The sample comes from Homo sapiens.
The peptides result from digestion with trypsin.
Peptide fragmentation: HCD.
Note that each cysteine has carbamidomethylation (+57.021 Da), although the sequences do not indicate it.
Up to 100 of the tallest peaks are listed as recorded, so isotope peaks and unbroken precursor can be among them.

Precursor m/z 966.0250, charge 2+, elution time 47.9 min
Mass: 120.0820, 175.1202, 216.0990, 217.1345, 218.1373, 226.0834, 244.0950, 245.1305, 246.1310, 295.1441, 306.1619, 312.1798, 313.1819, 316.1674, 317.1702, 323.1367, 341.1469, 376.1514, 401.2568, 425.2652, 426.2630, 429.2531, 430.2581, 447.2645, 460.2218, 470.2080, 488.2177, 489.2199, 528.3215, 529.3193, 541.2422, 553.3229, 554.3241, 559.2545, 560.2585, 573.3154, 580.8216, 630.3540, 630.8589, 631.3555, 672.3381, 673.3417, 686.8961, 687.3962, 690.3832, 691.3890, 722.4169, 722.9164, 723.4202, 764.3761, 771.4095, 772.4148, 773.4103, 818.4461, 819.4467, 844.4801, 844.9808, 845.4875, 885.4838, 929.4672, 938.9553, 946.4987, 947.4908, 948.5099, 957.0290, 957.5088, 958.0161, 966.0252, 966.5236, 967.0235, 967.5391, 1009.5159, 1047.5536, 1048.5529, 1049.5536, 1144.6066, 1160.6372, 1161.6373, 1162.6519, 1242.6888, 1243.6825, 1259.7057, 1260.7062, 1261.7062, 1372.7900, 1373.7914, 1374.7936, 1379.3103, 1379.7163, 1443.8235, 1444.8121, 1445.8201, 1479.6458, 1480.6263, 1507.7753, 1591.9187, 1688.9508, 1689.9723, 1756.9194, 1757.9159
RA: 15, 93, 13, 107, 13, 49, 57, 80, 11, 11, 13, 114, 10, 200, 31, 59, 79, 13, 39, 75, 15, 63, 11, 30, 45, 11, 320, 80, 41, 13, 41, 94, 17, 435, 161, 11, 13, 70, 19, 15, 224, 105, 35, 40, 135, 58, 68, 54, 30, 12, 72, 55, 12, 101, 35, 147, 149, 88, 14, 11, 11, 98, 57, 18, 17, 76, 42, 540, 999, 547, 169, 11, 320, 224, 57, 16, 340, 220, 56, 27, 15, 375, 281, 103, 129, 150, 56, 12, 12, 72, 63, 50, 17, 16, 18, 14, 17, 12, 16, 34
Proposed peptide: [Acetyl]-GGSPFAIVITQQHQIHR
Match confidence: almost certain
Modified residues: acetylation on the N-terminus; Precursor mass error: +9.4 ppm; Explained intensity: 92%; Cleavages seen: 14 of 16; Source protein: Nuclear receptor coactivator 5 (NCOA5, Q9HCD5); Protein's organism: Homo sapiens; Observed mass: 1930.035 Da; Residues the ladder does not order: G1-S3
Interpreted peaks: 120.08 is immonium F, 175.12 is y1+, 216.10 is a3+, 217.13 is internal PF-CO, 218.14 is internal PF-CO isotope, 226.08 is b3-H2O+, 244.10 is b3+, 245.13 is internal PF, 246.13 is internal PF isotope, 312.18 is y2+, 313.18 is y2+ isotope, 316.17 is internal PFA, 317.17 is internal PFA isotope, 323.14 is b4-H2O+, 341.15 is b4+, 425.27 is y3+, 429.25 is internal PFAI, 430.26 is internal PFAI isotope, 460.22 is a5+, 470.21 is b5-H2O+, 488.22 is b5+, 489.22 is b5+ isotope, 528.32 is internal PFAIV, 541.24 is b6-H2O+, 553.32 is y4+, 554.32 is y4+ isotope, 559.25 is b6+, 560.26 is b6+ isotope, 580.82 is y9++, 630.35 is y10++, 630.86 is y10++ isotope, 631.36 is y10++ 2nd isotope, 672.34 is b7+, 673.34 is b7+ isotope, 686.90 is y11++, 687.40 is y11++ isotope, 690.38 is y5+, 691.39 is y5+ isotope, 722.42 is y12++, 722.92 is y12++ isotope, 723.42 is y12++ 2nd isotope, 771.41 is b8+, 772.41 is b8+ isotope, 818.45 is y6+, 819.45 is y6+ isotope, 844.48 is y14++, 844.98 is y14++ isotope, 845.49 is y14++ 2nd isotope, 929.47 is y7-NH3+, 946.50 is y7+, 957.51 is prec-NH3++, 958.02 is prec-NH3++ isotope, 966.03 is prec++, 966.52 is prec++ isotope, 967.02 is prec++ 2nd isotope, 1047.55 is y8+, 1048.55 is y8+ isotope, 1049.55 is y8+ 2nd isotope, 1160.64 is y9+, 1161.64 is y9+ isotope, 1242.69 is y10-NH3+, 1243.68 is y10-NH3+ isotope, 1259.71 is y10+, 1260.71 is y10+ isotope, 1261.71 is y10+ 2nd isotope, 1372.79 is y11+, 1373.79 is y11+ isotope, 1374.79 is y11+ 2nd isotope, 1443.82 is y12+, 1756.92 is b16+, 1757.92 is b16+ isotope